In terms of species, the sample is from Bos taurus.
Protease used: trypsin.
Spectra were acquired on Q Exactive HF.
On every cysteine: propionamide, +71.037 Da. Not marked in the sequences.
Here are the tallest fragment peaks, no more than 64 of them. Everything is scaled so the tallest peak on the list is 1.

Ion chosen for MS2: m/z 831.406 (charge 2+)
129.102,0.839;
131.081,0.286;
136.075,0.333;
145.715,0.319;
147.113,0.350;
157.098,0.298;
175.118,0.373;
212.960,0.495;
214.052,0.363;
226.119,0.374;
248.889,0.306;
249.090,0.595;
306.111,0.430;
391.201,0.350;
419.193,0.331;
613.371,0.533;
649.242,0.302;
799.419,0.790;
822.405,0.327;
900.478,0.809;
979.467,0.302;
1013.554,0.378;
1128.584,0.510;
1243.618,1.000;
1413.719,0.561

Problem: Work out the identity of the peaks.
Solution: 175.12 y1, 613.37 y5, 799.42 y7, 900.48 y8, 1013.55 y9, 1128.58 y10, 1243.62 y11, 1413.72 y13, 249.09 b2, 306.11 b3, 419.19 b4, 649.24 b6, 391.20 a4, 822.41 p-H2O++

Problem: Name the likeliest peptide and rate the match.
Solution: TM(+15.99)GIDDLTGEPLVQ(+0.98)R (fairly confident, 95%)

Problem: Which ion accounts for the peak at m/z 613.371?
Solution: m/z 613.371: y5, the last 5 residues (PLVQR), charge 1+.

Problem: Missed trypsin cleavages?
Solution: No.